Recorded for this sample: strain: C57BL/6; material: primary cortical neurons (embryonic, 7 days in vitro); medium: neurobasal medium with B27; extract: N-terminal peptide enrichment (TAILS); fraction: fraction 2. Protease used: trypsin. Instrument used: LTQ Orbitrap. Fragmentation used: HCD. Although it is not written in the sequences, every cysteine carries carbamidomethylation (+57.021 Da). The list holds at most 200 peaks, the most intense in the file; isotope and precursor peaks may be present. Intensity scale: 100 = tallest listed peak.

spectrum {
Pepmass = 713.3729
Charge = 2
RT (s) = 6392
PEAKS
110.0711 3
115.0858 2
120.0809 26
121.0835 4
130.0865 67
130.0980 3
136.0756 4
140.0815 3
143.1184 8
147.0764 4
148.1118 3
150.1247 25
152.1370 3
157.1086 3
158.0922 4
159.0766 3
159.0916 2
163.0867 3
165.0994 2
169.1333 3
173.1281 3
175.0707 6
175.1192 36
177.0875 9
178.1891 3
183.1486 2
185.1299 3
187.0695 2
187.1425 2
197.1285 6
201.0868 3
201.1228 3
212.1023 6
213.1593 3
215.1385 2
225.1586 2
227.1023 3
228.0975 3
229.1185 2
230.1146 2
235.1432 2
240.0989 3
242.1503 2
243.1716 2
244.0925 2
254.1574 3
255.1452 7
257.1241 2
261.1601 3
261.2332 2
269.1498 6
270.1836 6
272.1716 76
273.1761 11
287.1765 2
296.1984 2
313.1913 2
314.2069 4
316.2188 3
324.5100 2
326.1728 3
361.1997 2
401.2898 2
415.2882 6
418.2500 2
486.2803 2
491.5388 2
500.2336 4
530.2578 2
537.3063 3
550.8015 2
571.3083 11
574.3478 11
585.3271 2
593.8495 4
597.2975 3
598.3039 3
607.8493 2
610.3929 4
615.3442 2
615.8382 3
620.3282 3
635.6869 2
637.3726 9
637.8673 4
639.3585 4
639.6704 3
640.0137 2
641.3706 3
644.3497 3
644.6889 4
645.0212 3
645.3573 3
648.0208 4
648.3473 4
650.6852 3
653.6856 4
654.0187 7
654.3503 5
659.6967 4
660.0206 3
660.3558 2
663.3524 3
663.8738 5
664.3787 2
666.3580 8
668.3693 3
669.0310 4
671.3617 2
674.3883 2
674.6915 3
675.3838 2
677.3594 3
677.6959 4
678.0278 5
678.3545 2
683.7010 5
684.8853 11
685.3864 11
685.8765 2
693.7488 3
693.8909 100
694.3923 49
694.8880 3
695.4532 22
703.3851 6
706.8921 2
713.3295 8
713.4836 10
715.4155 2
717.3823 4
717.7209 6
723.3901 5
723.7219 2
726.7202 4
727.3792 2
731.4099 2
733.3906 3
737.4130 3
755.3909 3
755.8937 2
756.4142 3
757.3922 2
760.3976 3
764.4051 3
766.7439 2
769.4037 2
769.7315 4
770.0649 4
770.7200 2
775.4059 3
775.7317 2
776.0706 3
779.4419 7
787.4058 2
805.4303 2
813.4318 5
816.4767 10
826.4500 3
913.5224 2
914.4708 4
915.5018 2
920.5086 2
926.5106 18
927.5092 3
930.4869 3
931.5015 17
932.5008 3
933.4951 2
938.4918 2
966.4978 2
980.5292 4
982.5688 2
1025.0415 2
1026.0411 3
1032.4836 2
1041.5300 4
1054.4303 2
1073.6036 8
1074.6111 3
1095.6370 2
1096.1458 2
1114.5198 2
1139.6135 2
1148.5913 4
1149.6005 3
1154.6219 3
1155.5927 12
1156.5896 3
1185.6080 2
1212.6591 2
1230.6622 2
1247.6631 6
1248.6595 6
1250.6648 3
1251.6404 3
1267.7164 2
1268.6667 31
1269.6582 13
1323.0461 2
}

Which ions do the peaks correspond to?
130.0865 a(1) | 175.1192 y(1) | 1268.6667 y(10) | 120.0809 imm(F) | 926.5106 y(7) | 1155.5927 y(9) | 666.3580 y(5) | 779.4419 y(6) | 1041.5300 y(8) | 500.2336 b(4) | 136.0756 imm(Y) | 121.0835 imm(F) M+1 | 648.3473 y(5)-H2O | 158.0922 y(1)-NH3 | 927.5092 y(7) M+1 | 760.3976 b(6) | 1156.5896 y(9) M+1 | 1251.6404 b(10) | 1250.6648 y(10)-H2O | 157.1086 y(1)-H2O | 243.1716 a(2)

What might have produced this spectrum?
1. [+28.0313]-ELNDFISYLQR: probable

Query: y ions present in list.
y1, y5, y6, y7, y8, y9 and y10.